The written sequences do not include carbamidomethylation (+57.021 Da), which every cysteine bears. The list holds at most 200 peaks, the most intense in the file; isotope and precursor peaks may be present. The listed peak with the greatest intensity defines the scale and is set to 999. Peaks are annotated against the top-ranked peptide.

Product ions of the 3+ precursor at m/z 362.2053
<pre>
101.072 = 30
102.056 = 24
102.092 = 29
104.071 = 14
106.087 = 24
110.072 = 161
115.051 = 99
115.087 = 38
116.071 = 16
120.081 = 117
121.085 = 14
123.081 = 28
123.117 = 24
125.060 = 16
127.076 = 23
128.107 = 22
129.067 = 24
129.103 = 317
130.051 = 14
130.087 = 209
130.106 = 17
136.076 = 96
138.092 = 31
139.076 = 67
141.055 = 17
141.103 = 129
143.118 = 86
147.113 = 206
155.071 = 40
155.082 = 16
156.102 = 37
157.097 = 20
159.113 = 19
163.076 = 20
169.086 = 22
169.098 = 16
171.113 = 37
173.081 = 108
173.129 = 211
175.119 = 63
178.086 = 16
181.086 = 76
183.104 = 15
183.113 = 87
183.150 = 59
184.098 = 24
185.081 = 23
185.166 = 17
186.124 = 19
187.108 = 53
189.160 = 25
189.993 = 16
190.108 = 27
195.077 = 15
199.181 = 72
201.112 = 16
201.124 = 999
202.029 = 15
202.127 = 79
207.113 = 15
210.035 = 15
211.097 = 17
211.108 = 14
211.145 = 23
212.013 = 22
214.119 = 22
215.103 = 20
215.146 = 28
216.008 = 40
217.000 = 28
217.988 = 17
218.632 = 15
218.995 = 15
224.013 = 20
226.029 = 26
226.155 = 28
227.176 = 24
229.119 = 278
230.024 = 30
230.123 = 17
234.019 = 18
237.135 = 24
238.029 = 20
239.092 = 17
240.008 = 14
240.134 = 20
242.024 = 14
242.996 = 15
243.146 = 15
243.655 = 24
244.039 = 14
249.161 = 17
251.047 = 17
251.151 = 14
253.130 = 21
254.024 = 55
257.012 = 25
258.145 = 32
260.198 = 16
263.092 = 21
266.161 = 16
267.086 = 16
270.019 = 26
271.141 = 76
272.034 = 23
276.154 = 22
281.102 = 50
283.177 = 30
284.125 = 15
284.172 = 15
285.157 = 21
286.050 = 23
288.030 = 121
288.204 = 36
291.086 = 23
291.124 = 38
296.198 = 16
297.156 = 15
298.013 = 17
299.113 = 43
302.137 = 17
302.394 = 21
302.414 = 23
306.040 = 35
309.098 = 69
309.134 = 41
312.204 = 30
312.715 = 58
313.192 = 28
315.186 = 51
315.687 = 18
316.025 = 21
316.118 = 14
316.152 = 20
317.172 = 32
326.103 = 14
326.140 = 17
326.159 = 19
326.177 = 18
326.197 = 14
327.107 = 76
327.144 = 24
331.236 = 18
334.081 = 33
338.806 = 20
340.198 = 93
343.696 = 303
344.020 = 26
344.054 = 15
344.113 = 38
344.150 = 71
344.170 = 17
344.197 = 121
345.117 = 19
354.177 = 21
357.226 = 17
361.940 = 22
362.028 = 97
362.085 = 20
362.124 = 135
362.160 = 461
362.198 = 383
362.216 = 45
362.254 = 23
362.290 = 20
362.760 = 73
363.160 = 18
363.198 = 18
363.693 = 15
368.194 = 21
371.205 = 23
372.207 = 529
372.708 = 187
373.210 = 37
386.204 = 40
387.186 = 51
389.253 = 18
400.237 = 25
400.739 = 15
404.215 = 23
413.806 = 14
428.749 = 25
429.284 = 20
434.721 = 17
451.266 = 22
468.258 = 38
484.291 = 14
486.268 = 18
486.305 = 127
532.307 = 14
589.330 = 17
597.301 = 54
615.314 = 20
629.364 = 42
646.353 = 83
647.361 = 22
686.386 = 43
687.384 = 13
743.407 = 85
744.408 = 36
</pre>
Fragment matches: 147.113 (y1 +K) | 276.154 (y2 +E) | 404.215 (y3 +Q) | 646.353 (y4 +K[+114.0429]) | 743.407 (y5 +P) | 372.207 (y5(2+)) | 428.749 (y6(2+) +L) | 229.119 (b2 +DL) | 129.103 (y1-H2O) | 130.087 (y1-NH3) | 258.145 (y2-H2O) | 386.204 (y3-H2O) | 387.186 (y3-NH3) | 211.108 (b2-H2O) | 201.124 (a2) | 468.258 (internal PK[+114.0429]Q) | 597.301 (internal PK[+114.0429]QE) | 101.072 (immonium Q) | 102.056 (immonium E) | 130.106 (y1-H2O+i) | 202.127 (a2+i) | 230.123 (b2+i) | 372.708 (y5(2+)+i) | 373.210 (y5(2+)+2i) | 647.361 (y4+i) | 744.408 (y5+i)
Possible peptides:
  DLLPK[+114.0429]QEK (near certain)
Mods: a diglycine remnant of ubiquitin on K5
Molecular formula: C47H81N13O16
Error: +1.5 ppm
Share of listed intensity explained: 33%
Taxon: Homo sapiens
Order not shown by the fragments: D1-L2

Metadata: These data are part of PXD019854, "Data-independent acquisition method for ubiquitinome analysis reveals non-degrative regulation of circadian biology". The sample was sourced from Homo sapiens. Conditions of this sample: strain: U2OS; material: cells; treatment: MG132 (proteasome inhibitor); dose: 10 µM; time: 4 h; medium: DMEM with 10% fetal bovine serum; extract: diGly (K-ε-GG) antibody enrichment; fraction: pool P1. Peptides were generated by digestion with trypsin. Peptides were fragmented with HCD and the spectra were recorded on Q Exactive.